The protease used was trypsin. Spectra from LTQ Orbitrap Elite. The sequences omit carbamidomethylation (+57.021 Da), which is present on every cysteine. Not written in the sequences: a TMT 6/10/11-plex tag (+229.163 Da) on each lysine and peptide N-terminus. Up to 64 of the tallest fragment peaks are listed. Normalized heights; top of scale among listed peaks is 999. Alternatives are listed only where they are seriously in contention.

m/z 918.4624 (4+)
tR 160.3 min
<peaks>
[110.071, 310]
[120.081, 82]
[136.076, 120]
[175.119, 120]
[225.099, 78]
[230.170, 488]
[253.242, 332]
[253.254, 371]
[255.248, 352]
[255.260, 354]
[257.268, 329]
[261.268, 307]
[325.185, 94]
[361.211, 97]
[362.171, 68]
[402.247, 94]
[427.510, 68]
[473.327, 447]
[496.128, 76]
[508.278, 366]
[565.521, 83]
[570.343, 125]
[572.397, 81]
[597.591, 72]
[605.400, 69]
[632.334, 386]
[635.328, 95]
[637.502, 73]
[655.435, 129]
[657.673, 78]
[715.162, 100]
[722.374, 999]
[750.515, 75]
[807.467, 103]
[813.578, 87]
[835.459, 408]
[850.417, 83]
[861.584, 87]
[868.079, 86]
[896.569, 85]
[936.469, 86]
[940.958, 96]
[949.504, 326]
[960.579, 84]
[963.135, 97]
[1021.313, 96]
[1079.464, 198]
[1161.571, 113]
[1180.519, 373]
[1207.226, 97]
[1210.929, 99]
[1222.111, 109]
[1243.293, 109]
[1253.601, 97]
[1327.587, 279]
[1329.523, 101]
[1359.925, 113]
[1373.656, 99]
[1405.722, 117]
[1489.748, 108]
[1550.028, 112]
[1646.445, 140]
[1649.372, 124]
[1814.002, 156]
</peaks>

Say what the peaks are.
y1 at 175.119, y3 at 402.247, y5 at 632.334, y9 at 1079.464, y10 at 1180.519, y11 at 1327.587, b1 at 361.211, b2 at 508.278, b4 at 722.374, b5 at 835.459, b6 at 949.504, b8 at 1161.571, b10 at 1373.656, a5 at 807.467, internal LNP at 325.185, internal FVD at 362.171, internal PDK at 570.343, imm. H at 110.071, imm. F at 120.081, imm. Y at 136.076, intact tag at 230.170

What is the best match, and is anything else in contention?
MFVDLNPDPDKIIYSHFTCATDTENIR (confidence 99%)

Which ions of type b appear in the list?
b1, b2, b4, b5, b6, b8 and b10.

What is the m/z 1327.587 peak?
m/z: 1327.587 | Ion: y11 | Description: the last 11 residues (FTCATDTENIR), charge 1+

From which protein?
Guanine nucleotide-binding protein subunit alpha (MGAL_10B079922, A0A8B6GHF9), residues 288 to 314.